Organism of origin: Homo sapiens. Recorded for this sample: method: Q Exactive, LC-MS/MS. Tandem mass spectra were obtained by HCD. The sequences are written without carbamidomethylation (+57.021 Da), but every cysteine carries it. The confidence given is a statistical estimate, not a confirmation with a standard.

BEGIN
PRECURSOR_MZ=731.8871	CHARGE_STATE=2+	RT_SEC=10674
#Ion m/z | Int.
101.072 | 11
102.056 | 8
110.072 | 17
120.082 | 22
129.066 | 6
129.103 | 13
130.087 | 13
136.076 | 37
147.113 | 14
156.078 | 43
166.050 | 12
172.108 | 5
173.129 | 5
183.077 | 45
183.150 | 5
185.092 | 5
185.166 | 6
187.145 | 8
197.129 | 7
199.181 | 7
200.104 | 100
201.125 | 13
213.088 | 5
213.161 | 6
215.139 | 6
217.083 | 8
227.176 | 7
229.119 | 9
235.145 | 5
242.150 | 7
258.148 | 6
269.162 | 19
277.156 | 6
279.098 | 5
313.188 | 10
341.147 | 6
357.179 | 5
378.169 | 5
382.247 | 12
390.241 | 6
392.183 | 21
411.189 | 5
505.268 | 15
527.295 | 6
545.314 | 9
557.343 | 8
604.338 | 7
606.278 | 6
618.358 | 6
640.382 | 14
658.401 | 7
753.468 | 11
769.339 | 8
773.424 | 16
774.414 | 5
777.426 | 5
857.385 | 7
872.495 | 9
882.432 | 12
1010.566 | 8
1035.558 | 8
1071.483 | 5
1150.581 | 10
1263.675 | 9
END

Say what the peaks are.
mz,ion
101.072,immonium Q
110.072,immonium H
136.076,immonium Y
156.078,y1
172.108,a2
183.077,b2-NH3
199.181,internal LI-CO
200.104,b2
201.125,internal LD-CO
227.176,internal LI
229.119,internal LD
242.150,internal QL
269.162,y2
277.156,internal LY
279.098,internal DY
313.188,b3
357.179,internal QLD
378.169,internal DYV
382.247,y3
390.241,internal LYL
392.183,internal LDY
411.189,b4-NH3
505.268,internal DLYL
545.314,y4
658.401,y5
773.424,y6
872.495,y7
1035.558,y8
1150.581,y9
1263.675,y10

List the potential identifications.
* AQLDYVDLYLIH (confidence 0.99)

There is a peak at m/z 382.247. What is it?
m/z 382.247 = y3; the last 3 residues (LIH), charge 1+.

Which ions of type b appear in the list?
b2 and b3.

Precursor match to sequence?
+6.3 ppm, based on a calculated m/z of 731.8825.